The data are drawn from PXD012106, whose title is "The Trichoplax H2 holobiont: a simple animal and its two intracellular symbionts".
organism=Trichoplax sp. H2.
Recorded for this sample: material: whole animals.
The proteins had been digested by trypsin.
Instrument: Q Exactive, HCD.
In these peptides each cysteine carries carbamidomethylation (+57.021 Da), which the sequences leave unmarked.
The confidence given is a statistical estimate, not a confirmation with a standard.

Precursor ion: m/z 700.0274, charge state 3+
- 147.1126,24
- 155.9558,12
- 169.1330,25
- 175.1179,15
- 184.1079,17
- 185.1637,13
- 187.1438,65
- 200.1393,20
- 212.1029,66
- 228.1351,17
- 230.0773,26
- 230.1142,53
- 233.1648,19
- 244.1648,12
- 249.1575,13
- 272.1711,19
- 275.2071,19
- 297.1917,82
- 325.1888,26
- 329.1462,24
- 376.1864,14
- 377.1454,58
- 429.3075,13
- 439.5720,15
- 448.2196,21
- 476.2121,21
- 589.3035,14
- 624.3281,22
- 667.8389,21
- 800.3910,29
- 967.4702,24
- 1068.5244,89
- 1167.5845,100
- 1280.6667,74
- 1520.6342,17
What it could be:
1) AGTIFDNVLVTDDIDYAKK	very likely
Molecular formula: C94H148N22O32
Matched intensity: 63%
Bonds covered: 8 of 18
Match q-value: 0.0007
Protein match: Calreticulin (TRIADDRAFT_63359, B3S3X6)
Position in protein: 323-341
Order not shown by the fragments: A1-T3, I4-V8, D12-I14, D15-A17
Labelled peaks: 147.1126 (y1), 200.1393 (AK internal), 212.1029 (b3-H2O), 230.0773 (DN internal), 230.1142 (b3), 275.2071 (y2), 325.1888 (b4-H2O), 329.1462 (DNV internal), 376.1864 (IFD internal), 377.1454 (FDN internal), 476.2121 (FDNV internal), 624.3281 (y5), 800.3910 (b8-H2O), 967.4702 (y8), 1068.5244 (y9), 1167.5845 (y10), 1280.6667 (y11)